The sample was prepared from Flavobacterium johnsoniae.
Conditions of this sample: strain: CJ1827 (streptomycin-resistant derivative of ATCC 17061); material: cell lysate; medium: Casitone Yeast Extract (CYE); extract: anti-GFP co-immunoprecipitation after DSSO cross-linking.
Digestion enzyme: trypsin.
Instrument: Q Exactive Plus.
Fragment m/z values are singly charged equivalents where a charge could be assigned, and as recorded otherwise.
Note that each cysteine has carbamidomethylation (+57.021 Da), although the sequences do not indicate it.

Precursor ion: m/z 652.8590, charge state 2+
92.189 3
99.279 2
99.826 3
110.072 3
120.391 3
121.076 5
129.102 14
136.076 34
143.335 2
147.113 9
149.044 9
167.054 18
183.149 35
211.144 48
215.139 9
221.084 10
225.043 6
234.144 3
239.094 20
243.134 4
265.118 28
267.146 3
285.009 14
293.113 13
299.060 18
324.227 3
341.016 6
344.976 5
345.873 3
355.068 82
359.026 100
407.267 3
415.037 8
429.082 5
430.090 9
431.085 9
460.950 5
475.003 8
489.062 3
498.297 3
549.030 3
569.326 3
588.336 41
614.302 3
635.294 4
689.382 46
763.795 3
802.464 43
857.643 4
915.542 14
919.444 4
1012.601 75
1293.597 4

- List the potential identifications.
  YEPLITPTGVSK - almost certain, 99%

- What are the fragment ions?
  129.102 -> y1-H2O, 136.076 -> Imm-Y, 147.113 -> y1, 234.144 -> y2, 265.118 -> a2, 293.113 -> b2, 324.227 -> int. PLI, 588.336 -> y6, 689.382 -> y7, 802.464 -> y8, 915.542 -> y9, 1012.601 -> y10

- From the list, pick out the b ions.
  b2.

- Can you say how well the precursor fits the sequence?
  A theoretical m/z of 652.8585 puts the error at +0.8 ppm.

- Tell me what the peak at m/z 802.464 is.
  Peak m/z 802.464 -> y8: the last 8 residues (ITPTGVSK), charge 1+.

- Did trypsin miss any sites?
  None.